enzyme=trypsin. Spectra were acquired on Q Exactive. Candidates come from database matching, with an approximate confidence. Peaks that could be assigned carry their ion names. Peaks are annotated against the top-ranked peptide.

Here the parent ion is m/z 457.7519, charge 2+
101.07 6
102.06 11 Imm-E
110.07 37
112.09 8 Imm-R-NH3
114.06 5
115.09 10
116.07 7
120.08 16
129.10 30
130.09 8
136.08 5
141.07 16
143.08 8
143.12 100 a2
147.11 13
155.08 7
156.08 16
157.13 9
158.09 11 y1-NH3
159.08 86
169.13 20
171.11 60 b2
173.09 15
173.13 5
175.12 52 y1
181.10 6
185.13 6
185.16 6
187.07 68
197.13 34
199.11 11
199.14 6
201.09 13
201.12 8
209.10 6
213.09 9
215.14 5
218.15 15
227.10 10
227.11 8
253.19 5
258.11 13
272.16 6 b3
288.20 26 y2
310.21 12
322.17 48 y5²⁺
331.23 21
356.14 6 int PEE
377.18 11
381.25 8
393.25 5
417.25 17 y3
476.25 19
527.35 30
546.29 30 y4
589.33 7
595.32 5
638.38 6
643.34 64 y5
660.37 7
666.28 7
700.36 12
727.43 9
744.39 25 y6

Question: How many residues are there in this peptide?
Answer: The peptide is 8 residues long.

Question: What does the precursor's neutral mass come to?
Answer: 913.489 Da, obtained as 2 × (m/z − 1.00728).

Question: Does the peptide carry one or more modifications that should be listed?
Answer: Nope.

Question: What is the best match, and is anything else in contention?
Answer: AVTPEELR - 99%